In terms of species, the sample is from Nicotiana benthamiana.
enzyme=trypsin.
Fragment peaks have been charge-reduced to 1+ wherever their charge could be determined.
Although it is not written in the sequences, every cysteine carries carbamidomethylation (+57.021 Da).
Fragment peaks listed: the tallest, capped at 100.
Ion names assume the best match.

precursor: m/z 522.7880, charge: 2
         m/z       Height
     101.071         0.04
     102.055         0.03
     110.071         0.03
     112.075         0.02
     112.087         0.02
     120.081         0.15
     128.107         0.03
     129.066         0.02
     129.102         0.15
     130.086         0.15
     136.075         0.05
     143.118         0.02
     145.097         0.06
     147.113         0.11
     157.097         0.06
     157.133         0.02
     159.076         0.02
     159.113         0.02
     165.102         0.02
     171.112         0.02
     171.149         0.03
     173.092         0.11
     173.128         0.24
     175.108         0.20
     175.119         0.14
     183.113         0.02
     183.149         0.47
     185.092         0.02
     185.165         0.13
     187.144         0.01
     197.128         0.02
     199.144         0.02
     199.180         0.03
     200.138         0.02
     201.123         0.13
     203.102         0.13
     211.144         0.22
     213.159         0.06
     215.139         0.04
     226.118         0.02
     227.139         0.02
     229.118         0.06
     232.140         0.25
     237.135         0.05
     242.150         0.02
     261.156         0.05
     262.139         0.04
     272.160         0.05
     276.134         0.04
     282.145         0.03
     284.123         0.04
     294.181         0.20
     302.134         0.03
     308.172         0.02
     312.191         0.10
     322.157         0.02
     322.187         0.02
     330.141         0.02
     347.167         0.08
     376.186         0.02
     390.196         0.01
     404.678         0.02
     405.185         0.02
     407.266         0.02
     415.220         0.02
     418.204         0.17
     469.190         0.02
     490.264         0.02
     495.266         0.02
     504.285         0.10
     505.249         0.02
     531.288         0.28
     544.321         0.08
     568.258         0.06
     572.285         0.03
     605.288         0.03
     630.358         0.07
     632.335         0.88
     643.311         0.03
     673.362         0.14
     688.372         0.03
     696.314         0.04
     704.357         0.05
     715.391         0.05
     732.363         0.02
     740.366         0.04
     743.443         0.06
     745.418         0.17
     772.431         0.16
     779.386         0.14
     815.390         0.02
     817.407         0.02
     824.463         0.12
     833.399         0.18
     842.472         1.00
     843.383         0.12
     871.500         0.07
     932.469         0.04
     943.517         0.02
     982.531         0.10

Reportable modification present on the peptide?
Yes, record deamidation on N8.

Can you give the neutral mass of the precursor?
A neutral mass of 1043.561 Da follows from (m/z − 1.00728) × 2.

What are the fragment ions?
{"175.119": "y1 +R", "232.140": "y2 +G", "347.167": "y3 +N[+0.9840]", "418.204": "y4 +A", "531.288": "y5 +I", "632.335": "y6 +T", "745.418": "y7 +I", "842.472": "y8 +P", "943.517": "y9 +T", "203.102": "b2 +TT", "330.141": "y3-NH3", "824.463": "y8-H2O", "185.092": "b2-H2O", "282.145": "b3-H2O", "175.108": "a2", "272.160": "a3", "183.149": "internal PI-CO", "187.144": "internal IT-CO", "197.128": "internal IT-H2O", "211.144": "internal PI", "215.139": "internal IT", "294.181": "internal TPI-H2O", "312.191": "internal TPI", "112.087": "immonium R-NH3"}

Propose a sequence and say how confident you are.
1. TTPITIAN[+0.9840]GR (confidence 99%)

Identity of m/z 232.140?
Ion y2 is the peak at m/z 232.140: the last 2 residues (GR), charge 1+.

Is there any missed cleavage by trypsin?
No missed sites.